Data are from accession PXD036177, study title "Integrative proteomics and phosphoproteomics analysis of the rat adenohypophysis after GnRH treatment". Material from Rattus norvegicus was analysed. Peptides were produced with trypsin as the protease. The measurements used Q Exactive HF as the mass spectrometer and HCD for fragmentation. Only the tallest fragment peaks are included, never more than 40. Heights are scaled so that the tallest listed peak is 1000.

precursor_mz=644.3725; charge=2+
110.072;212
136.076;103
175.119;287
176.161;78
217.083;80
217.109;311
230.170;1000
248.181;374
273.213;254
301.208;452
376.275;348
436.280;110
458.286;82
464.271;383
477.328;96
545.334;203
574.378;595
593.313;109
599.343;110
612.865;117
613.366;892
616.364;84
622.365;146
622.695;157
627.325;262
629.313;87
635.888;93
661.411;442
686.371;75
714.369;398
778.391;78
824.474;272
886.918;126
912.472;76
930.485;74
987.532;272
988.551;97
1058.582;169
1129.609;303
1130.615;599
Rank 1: [TMT6plex]-AYYSPTK[TMT6plex]
ID confidence: firm
Modified residues: a TMT 6/10/11-plex tag on the N-terminus and a TMT 6/10/11-plex tag on K7
Elemental formula: C55[13C]8H96N10[15N]2O16
Calculated monoisotopic mass: 1286.7276 Da
Matched intensity: 50%
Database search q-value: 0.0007
Protein: Endothelin-converting enzyme 1 (Ece1, P42893)
Residues: 559-565
Residues whose order the peaks leave open: none
Fragment assignments: 376.275: y1+, 477.328: y2+, 574.378: y3+, 661.411: y4+, 824.474: y5+, 987.532: y6+, 301.208: b1+, 464.271: b2+, 714.369: b4+, 912.472: b6+, 273.213: a1+, 436.280: a2+, 599.343: a3+, 686.371: a4+, 136.076: immonium Y, 230.170: intact tag